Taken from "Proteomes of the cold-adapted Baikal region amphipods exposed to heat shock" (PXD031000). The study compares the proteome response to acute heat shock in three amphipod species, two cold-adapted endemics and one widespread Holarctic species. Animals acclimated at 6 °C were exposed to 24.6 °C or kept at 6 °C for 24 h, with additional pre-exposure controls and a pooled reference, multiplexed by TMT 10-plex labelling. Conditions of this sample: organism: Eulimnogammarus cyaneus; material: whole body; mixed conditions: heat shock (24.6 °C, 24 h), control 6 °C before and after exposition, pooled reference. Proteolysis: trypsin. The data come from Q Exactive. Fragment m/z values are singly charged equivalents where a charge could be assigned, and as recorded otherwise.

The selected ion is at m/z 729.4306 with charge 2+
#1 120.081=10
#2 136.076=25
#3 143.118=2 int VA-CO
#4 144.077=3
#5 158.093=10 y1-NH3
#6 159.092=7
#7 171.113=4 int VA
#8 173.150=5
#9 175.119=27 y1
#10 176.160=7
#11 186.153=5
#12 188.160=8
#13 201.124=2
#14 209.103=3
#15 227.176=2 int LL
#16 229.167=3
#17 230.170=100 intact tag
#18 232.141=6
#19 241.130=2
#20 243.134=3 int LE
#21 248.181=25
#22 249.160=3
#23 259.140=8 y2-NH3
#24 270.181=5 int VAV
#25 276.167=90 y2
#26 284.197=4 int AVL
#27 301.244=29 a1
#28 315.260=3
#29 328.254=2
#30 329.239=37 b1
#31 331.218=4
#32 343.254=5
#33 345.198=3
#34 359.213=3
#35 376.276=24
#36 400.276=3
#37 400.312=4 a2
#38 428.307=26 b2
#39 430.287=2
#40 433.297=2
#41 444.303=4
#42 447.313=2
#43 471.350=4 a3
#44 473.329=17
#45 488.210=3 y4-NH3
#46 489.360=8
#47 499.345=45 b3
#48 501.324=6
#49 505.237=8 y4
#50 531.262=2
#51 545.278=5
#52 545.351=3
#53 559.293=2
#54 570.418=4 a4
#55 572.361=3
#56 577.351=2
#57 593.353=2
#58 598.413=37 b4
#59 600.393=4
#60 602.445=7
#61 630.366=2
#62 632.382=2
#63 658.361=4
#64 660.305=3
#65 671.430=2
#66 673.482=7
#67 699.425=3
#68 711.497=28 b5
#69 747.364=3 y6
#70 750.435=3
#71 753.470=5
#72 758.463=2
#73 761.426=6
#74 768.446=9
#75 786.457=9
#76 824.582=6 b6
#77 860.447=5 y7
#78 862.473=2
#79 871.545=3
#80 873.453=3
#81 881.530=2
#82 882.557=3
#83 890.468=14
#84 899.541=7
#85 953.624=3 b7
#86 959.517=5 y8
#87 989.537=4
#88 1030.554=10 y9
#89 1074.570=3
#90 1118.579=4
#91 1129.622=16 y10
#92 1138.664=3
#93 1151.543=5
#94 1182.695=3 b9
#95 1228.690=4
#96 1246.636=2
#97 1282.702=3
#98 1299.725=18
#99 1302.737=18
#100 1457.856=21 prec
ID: (+229.16)-VVAVLLENDTR (99%)
Mods: a TMT 6/10/11-plex tag on the N-terminus | Chemical formula: C61[13C]4H113N16[15N]O20 | Theoretical neutral mass: 1456.8452 Da | Error: +1.0 ppm | Bonds covered: 9 of 10 | Measured neutral mass: 1456.847 Da | Residues the ladder does not order: N8-D9